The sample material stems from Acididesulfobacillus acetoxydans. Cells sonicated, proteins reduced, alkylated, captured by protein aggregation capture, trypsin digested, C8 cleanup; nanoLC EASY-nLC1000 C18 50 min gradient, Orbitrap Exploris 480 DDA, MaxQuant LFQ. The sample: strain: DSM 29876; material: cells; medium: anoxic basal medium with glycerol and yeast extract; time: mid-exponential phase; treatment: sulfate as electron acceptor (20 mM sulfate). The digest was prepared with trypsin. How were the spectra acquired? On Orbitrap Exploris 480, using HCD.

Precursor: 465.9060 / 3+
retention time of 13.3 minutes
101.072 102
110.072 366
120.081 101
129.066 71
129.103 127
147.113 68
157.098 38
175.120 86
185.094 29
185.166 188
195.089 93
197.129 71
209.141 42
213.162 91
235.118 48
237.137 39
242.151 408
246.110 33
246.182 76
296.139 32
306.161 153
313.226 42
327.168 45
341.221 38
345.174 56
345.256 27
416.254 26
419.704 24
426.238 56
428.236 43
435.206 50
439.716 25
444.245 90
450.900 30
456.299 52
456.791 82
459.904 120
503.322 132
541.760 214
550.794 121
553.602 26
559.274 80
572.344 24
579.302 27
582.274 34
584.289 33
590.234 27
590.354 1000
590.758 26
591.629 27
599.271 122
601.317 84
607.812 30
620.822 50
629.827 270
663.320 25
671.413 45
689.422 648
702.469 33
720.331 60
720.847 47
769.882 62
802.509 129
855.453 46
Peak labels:
110.072: imm(H)
629.827: y11++
306.161: y2
550.794: y9++
459.904: parent-H2O+++
195.089: b2
175.120: y1
601.317: y10++
435.206: y3
620.822: y11-H2O++
855.453: y7-NH3
428.236: y7-NH3++
296.139: b3
Candidate sequences:
- HGTPMPIRAEMR: secure, 99%
Modifications: none
Formula: C58H98N20O16S2
Calculated mass: 1394.6911 Da
Bond coverage: 6 of 11
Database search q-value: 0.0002
Protein's organism: Acididesulfobacillus acetoxydans
Neutral mass: 1394.696 Da
Residues whose order the peaks leave open: P4-A9
Apparently also in the isolation window: GALVSGTVVK, charge 2, m/z 465.79; its peaks: b2 129.066, y1 147.113, b3 242.151, y2 246.182, b4 341.221, y5 503.322, y6 590.354, y7 689.422, y8 802.509